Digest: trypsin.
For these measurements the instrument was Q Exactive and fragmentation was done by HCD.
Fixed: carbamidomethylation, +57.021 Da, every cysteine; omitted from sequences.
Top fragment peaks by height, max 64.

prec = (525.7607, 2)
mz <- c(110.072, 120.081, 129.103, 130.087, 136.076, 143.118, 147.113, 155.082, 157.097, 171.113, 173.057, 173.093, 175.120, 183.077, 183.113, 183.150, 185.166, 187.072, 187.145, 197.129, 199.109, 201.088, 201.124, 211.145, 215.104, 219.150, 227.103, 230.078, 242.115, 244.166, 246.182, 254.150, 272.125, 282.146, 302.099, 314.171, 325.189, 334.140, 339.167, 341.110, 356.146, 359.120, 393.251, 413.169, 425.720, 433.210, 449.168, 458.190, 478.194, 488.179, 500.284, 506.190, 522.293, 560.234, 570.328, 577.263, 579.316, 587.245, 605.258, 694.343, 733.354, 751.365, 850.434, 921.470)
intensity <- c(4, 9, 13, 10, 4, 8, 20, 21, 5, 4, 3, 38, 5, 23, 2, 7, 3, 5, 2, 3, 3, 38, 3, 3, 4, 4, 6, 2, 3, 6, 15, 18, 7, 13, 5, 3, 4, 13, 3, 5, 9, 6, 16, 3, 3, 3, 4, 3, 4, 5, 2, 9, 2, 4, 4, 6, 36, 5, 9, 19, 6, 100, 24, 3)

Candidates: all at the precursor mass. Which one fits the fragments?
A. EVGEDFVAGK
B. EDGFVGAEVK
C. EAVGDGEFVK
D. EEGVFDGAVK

C (EAVGDGEFVK). Count the b and y ions that match: 2 for A, 6 for B, 11 for C and 3 for D.

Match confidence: 0.99
Ions assigned: 147.113 -> y1 | 246.182 -> y2 | 393.251 -> y3 | 522.293 -> y4 | 579.316 -> y5 | 694.343 -> y6 | 751.365 -> y7 | 850.434 -> y8 | 425.720 -> y8^2 | 921.470 -> y9 | 201.088 -> b2 | 129.103 -> y1-H2O | 130.087 -> y1-NH3 | 733.354 -> y7-H2O | 183.077 -> b2-H2O | 282.146 -> b3-H2O | 339.167 -> b4-H2O | 173.093 -> a2 | 143.118 -> internal AV-CO | 157.097 -> internal VG | 171.113 -> internal AV | 173.057 -> internal GD | 187.072 -> internal GE | 230.078 -> internal GDG | 272.125 -> internal VGD | 302.099 -> internal DGE | 334.140 -> internal GEF | 359.120 -> internal GDGE | 433.210 -> internal GEFV | 449.168 -> internal DGEF | 120.081 -> immonium F